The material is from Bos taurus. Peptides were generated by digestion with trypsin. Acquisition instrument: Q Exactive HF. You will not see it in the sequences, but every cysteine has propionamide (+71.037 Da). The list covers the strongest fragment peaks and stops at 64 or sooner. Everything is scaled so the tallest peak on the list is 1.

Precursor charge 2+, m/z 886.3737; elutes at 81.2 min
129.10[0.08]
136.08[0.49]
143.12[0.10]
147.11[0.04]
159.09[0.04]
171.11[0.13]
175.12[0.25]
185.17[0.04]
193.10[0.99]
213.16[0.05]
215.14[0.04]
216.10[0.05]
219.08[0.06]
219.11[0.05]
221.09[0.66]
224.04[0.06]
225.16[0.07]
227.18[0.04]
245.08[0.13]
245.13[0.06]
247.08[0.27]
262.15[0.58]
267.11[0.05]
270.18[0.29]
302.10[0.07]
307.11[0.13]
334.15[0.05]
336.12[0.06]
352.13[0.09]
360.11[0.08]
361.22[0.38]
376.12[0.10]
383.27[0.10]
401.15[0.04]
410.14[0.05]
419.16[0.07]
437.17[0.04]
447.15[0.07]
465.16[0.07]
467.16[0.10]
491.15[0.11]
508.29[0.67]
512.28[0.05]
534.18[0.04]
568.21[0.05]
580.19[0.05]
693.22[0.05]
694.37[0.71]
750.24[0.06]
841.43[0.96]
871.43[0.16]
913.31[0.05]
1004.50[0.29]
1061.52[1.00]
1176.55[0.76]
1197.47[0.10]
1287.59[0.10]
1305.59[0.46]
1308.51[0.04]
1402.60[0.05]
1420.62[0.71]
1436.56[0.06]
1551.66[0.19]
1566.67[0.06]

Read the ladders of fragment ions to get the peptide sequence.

At charge 2+, a precursor m/z of 886.3737 gives a neutral mass of 1770.733 Da.

From the C-terminus, the y series, with water plus one proton (19.018) as its origin:
y1 175.12: +156.10 = R
y2 262.15: +87.03 = S
y3 361.22: +99.07 = V
y4 508.29: +147.07 = F
y5 694.37: +186.08 = W
y6 841.43: +147.06 = F
y7 1004.50: +163.07 = Y
y8 1061.52: +57.02 = G
y9 1176.55: +115.03 = D
y10 1305.59: +129.04 = E
y11 1420.62: +115.03 = D
y12 1551.66: +131.04 = M
Remainder from the last y ion to MH+: 220.08 = possibly G + Y (order not shown)

b ladder as read from the N-terminus, with a proton (1.007) as the base:
b2 221.09: +220.08 = possibly G + Y (order not shown)
b3 352.13: +131.04 = M
b4 467.16: +115.03 = D

Reading, N- to C-terminus: {220.08}MDEDGYFWFVSR (unresolved stretches are given as masses).

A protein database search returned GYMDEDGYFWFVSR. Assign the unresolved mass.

GY accounts for the 220.08 gap (calc. 220.085).
Its calculated mass is 1770.735 Da, and the precursor gives 1770.733.

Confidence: firm
Peak labels:
ion	m/z
imm. Y	136.08
imm. W	159.09
y1	175.12
a2	193.10
internal MD-CO	219.08
b2	221.09
internal DE	245.08
y2-NH3	245.13
internal MD	247.08
y2	262.15
internal EDG	302.10
internal FW	334.15
internal DGY	336.12
b3	352.13
internal DED	360.11
y3	361.22
internal MDE	376.12
internal YMD	410.14
internal EDGY	465.16
b4	467.16
internal MDED	491.15
y4	508.29
b6-H2O	693.22
y5	694.37
b7-H2O	750.24
y6	841.43
b8-H2O	913.31
y7	1004.50
y8	1061.52
y9	1176.55
y10-H2O	1287.59
y10	1305.59
y11-H2O	1402.60
y11	1420.62
y12	1551.66